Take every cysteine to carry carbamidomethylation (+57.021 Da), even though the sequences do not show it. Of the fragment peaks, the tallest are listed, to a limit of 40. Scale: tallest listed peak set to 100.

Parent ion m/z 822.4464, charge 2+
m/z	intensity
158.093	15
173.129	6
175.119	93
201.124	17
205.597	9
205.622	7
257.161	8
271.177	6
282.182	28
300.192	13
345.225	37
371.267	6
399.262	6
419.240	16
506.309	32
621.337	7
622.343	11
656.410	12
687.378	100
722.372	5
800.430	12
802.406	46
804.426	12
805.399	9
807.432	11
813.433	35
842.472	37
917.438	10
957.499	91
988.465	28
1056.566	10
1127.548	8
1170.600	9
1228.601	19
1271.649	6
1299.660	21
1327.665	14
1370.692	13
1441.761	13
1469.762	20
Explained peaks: y1-NH3 158.09; a2 173.13; y1 175.12; b2 201.12; y2-NH3 257.16; b3-H2O 282.18; b3 300.19; y3 345.23; a4 371.27; b4 399.26; b6 656.41; y6 687.38; y7 802.41; precursor-H2O^2 813.43; b8 842.47; y8 917.44; b9 957.50; y9 988.47; b10 1056.57; y10-NH3 1127.55; y11-NH3 1228.60; b12 1299.66; y12-NH3 1327.67; b13 1370.69; a14 1441.76; b14 1469.76
What it could be:
* ISVVTRADDVNEAVR	high
Theoretical neutral mass: 1642.8638 Da
Mass error: +8.8 ppm
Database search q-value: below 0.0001
From protein: Aspartokinase (OGH68_19855, A0ABY6I924)
Protein positions: 386-400
Organism: Streptomyces peucetius
Observed mass: 1642.878 Da
Order taken from the database: I1-S2, T5-R6, N11-E12

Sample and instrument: The sample under study is from Streptomyces peucetius subsp. caesius. The digest was prepared with trypsin. Recorded with HCD fragmentation (instrument: Q Exactive HF).